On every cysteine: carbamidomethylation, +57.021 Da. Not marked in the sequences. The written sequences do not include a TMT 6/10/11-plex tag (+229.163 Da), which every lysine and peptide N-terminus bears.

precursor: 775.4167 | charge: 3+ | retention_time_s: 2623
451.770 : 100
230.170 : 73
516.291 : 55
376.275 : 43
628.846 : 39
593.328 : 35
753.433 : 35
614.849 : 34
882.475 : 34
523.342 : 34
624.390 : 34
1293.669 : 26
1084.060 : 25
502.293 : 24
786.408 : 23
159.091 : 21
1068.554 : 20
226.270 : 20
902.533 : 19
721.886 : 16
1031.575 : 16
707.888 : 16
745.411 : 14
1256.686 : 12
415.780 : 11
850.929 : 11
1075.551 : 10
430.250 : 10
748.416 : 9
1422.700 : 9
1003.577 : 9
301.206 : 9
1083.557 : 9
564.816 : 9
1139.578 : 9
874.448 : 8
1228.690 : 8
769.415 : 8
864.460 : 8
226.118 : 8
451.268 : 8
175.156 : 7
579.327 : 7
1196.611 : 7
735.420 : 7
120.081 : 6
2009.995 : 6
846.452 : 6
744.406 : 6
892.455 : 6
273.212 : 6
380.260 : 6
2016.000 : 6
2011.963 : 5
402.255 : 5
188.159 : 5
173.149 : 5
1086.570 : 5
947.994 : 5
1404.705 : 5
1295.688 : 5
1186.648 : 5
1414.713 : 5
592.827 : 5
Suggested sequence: AEKDEPGAWEETFK (confidence 0.99)
Molecular formula: C97[13C]12H165N20[15N]3O32
Mass error: -0.9 ppm
Explained intensity: 73%
Backbone bonds with an ion: 12 of 13
Observed mass: 2323.228 Da
Assignments: imm(F) (120.08) | imm(W) (159.09) | internal PGA (226.12) | tag ion (230.17) | a1+ (273.21) | b1+ (301.21) | y1+ (376.28) | a2+ (402.26) | b2+ (430.25) | b4++ (451.77) | b5++ (516.29) | y2+ (523.34) | b6++ (564.82) | b7++ (593.33) | y3+ (624.39) | b8++ (628.85) | b9++ (721.89) | y4-H2O+ (735.42) | y4+ (753.43) | precursor-H2O+++ (769.42) | b10++ (786.41) | b11++ (850.93) | y5-H2O+ (864.46) | y5+ (882.48) | b12-H2O++ (892.46) | b4+ (902.53) | y12++ (947.99) | a5+ (1003.58) | b5+ (1031.58) | y6+ (1068.55) | y8+ (1196.61) | a8+ (1228.69) | b8+ (1256.69) | y9+ (1293.67) | y10-H2O+ (1404.71) | y10+ (1422.70)

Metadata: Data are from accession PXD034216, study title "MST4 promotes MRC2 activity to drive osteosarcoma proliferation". The sample material stems from Homo sapiens. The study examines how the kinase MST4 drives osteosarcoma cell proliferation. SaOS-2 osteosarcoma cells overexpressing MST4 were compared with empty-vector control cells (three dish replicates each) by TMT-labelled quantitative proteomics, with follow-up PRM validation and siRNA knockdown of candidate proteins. Sample conditions: strain: SaOS-2; material: osteosarcoma cells; tmt mix: MST4 overexpression and empty vector control, three replicates each. Digestion: trypsin. Fragmentation was carried out by HCD, with Orbitrap Fusion as the instrument.